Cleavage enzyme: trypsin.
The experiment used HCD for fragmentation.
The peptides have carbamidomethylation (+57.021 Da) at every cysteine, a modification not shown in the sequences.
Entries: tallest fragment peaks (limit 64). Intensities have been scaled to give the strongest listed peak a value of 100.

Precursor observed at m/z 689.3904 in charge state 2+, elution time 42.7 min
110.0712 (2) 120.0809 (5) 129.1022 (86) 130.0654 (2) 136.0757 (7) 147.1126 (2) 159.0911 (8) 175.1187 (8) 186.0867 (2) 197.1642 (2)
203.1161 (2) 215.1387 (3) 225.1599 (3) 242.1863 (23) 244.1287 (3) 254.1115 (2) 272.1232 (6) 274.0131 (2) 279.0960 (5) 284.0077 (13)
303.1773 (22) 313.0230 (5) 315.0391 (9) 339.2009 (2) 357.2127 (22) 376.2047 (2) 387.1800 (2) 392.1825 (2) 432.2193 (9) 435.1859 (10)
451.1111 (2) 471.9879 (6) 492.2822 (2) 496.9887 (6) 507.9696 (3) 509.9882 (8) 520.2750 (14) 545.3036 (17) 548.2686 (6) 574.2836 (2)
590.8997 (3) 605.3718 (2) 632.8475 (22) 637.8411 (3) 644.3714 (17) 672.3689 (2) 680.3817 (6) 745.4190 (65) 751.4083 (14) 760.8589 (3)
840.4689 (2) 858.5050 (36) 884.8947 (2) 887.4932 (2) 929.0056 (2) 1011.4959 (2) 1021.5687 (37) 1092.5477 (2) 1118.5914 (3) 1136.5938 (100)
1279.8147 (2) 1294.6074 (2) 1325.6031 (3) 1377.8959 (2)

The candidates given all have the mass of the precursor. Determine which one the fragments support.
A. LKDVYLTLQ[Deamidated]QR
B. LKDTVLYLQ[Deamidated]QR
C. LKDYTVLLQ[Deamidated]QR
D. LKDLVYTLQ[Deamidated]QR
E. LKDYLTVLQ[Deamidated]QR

The peptide is LKDYLTVLQ[Deamidated]QR (E). Compare the matched b and y ions: 9 for A, 9 for B, 11 for C, 9 for D and 13 for E.

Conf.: 0.95
Peak assignments:
136.0757 → immonium Y
175.1187 → y1
215.1387 → int(LT)
225.1599 → b2-NH3
242.1863 → b2
244.1287 → int(KD)
279.0960 → int(DY)
303.1773 → y2
339.2009 → b3-H2O
357.2127 → b3
392.1825 → int(DYL)
432.2193 → y3
492.2822 → a4
520.2750 → b4
545.3036 → y4
632.8475 → y10^2
644.3714 → y5
680.3817 → p-H2O^2
745.4190 → y6
858.5050 → y7
1021.5687 → y8
1118.5914 → y9-H2O
1136.5938 → y9